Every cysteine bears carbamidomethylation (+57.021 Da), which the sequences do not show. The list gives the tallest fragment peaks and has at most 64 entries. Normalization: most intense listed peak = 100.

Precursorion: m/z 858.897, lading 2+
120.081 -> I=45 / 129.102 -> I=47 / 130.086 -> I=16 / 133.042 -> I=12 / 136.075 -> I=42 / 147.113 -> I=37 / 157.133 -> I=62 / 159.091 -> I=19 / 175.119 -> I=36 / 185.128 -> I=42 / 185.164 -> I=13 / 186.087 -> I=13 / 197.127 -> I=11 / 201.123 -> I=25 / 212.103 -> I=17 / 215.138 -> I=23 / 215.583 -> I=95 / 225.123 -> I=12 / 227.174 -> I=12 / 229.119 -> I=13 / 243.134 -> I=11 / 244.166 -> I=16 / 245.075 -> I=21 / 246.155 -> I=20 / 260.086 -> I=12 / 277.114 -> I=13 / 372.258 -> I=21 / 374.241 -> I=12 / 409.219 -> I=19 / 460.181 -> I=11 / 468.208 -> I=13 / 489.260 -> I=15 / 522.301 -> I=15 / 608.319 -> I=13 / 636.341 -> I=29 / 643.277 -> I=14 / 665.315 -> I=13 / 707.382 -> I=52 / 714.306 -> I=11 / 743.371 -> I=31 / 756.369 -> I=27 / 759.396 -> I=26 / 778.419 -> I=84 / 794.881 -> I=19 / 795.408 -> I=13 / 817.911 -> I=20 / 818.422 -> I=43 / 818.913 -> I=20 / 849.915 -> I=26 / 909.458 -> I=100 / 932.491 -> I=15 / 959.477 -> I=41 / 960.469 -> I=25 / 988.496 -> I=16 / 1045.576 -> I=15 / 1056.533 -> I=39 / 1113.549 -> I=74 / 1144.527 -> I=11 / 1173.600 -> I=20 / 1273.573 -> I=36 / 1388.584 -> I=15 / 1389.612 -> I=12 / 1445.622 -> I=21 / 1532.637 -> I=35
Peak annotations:
175.12  y1
246.16  y2
409.22  y3
522.30  y4
636.34  y5
707.38  y6
778.42  y7
909.46  y8
1056.53  y9
1113.55  y10
1273.57  y11
1445.62  y13
1532.64  y14
185.13  b2
714.31  y13-H2O++
157.13  a2
244.17  a3
186.09  AN internal
201.12  LS internal
260.09  SGD internal
120.08  imm(F)
133.04  imm(C(cam))
136.08  imm(Y)
Assignment: ALSGDCGFMAANLYAR (near certain)
Mods: only the fixed ones | Theoretical neutral mass: 1715.7760 Da | Share of listed intensity explained: 49% | Bonds covered: 13 of 15 | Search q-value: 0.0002 | Measured neutral mass: 1715.779 Da

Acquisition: Proteolysis: trypsin. These are HCD spectra acquired on Q Exactive HF-X.